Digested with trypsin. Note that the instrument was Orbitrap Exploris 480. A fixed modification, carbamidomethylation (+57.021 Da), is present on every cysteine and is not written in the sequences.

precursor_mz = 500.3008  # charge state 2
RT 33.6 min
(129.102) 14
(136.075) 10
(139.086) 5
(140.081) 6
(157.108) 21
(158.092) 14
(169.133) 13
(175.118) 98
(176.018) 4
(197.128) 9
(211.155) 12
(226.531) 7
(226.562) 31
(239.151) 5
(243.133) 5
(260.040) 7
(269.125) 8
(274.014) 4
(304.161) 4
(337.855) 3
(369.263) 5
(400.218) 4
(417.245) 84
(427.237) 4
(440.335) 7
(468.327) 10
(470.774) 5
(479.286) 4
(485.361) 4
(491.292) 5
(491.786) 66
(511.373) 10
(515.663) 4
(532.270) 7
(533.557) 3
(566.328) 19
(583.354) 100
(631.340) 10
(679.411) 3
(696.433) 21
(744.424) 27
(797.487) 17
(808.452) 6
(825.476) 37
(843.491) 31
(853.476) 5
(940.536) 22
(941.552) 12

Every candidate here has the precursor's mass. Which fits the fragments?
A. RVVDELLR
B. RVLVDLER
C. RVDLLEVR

It is B, RVLVDLER.

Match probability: 99%
Explained peaks:
175.118: y1
304.161: y2
417.245: y3
532.270: y4
631.340: y5
744.424: y6
843.491: y7
369.263: b3
468.327: b4
583.354: b5
696.433: b6
825.476: b7
157.108: y1-H2O
158.092: y1-NH3
400.218: y3-NH3
239.151: b2-NH3
566.328: b5-NH3
679.411: b6-NH3
808.452: b7-NH3
440.335: a4
797.487: a7
491.292: p-H2O²⁺
491.786: p-NH3²⁺
243.133: internal LE